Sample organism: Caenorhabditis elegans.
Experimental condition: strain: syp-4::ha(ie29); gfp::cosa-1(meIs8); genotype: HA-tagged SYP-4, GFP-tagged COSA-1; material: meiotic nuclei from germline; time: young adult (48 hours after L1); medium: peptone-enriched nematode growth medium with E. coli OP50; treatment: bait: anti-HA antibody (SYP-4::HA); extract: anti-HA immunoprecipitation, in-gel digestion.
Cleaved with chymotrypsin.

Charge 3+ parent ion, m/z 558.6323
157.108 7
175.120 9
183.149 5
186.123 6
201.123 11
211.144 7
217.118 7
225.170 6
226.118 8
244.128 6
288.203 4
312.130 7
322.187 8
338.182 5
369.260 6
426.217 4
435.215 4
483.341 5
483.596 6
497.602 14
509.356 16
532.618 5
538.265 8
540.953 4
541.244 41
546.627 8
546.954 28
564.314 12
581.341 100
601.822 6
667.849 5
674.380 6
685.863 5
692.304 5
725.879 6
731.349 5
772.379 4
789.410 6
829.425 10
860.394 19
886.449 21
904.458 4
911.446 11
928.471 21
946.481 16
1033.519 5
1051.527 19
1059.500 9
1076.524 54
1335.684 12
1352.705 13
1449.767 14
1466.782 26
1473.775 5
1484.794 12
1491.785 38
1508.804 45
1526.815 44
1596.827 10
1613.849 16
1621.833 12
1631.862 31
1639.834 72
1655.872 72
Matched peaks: [(322.187, "y2+ +RF"), (226.118, "y3++ +E"), (538.265, "y4+ +S"), (369.260, "b3+ +RLV"), (581.341, "b5+ +PD"), (1352.705, "b11+"), (1508.804, "b12+ +R"), (1076.524, "y8-NH3+"), (564.314, "b5-NH3+"), (1335.684, "b11-NH3+"), (667.849, "b11-H2O++"), (1491.785, "b12-NH3+")]
Potential peptides:
- RLVPDNRERSERF, probability 0.99
Modifications: none
Calculated monoisotopic mass: 1672.8757 Da
Precursor mass error: -0.4 ppm
Intensity explained: 30%
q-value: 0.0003
Taxon: Caenorhabditis elegans
Measured neutral mass: 1672.875 Da